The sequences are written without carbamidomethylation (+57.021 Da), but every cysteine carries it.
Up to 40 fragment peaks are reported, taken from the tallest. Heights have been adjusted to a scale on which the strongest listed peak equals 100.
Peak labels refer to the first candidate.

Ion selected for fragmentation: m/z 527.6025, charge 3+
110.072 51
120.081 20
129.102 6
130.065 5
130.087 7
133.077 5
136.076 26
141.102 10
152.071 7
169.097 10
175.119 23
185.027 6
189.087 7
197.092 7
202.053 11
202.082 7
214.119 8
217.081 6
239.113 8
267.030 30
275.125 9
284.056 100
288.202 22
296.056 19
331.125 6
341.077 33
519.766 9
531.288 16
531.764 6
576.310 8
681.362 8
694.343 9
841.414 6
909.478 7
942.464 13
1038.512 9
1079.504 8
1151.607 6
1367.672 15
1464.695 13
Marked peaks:
* 681.36 = y5
* 909.48 = y7 +EV
* 1038.51 = y8 +E
* 519.77 = y8²⁺
* 1151.61 = y9 +L
* 576.31 = y9²⁺
* 1367.67 = y11 +SE
* 214.12 = b2 +VN
* 129.10 = y1-H2O
* 130.09 = y1-NH3
* 1464.70 = y12-NH3
* 197.09 = b2-NH3
* 331.13 = internal-NSE
* 136.08 = immonium Y
Peptide candidates:
#1 VNSELEEVTRNYK [90%]
Elemental formula: C67H109N19O25; Error: +0.9 ppm; Explained intensity: 23%; Backbone bonds with an ion: 5 of 12; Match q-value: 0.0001; Protein: Lamin-B2 (lmnb2, B3DFN3); Location: 104-116; Species: Danio rerio

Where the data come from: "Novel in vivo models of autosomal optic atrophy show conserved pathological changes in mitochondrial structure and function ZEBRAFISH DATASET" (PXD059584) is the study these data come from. Biological source: Danio rerio. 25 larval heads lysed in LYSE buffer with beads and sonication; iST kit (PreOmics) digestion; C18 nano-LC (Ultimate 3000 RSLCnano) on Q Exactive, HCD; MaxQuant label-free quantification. Sample details: material: larval heads. Digestion of the proteins employed trypsin. Analysis was carried out on Q Exactive. Multiply charged fragments may be listed at their singly charged m/z, since the data were charge-deconvoluted.